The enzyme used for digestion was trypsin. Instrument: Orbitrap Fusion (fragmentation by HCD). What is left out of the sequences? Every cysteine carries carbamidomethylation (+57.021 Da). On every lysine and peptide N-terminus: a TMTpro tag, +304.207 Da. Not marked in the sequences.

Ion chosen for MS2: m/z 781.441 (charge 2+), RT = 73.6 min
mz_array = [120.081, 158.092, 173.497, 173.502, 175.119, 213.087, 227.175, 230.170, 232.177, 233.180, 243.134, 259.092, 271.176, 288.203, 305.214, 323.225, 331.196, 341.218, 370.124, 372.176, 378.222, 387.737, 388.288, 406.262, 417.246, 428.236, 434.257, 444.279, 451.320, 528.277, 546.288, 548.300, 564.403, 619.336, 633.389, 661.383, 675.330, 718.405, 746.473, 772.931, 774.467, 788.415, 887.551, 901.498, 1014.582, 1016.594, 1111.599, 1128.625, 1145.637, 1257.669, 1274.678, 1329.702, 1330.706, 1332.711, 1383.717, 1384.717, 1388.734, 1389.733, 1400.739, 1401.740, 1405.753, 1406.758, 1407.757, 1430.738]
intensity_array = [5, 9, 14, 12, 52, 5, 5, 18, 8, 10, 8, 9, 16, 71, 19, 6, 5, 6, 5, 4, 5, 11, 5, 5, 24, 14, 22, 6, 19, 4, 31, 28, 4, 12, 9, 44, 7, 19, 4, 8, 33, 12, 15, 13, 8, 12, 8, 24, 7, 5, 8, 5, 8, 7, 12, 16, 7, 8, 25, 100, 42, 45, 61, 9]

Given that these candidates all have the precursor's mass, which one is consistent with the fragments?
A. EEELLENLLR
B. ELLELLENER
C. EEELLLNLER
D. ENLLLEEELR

Final answer: D, ENLLLEEELR. Matched b and y ions per candidate: 5 for A, 3 for B, 5 for C and 17 for D.

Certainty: 0.99
Marked peaks: 175.119 y1; 288.203 y2; 417.246 y3; 546.288 y4; 675.330 y5; 788.415 y6; 901.498 y7; 1014.582 y8; 1128.625 y9; 434.257 b1; 548.300 b2; 661.383 b3; 774.467 b4; 887.551 b5; 1016.594 b6; 1145.637 b7; 1274.678 b8; 158.092 y1-NH3; 271.176 y2-NH3; 528.277 y4-H2O; 1111.599 y9-NH3; 406.262 a1; 633.389 a3; 746.473 a4; 772.931 precursor-NH3(2+); 227.175 internal LL; 243.134 internal LE; 259.092 internal EE; 341.218 internal NLL; 372.176 internal LEE; 305.214 cleaved tag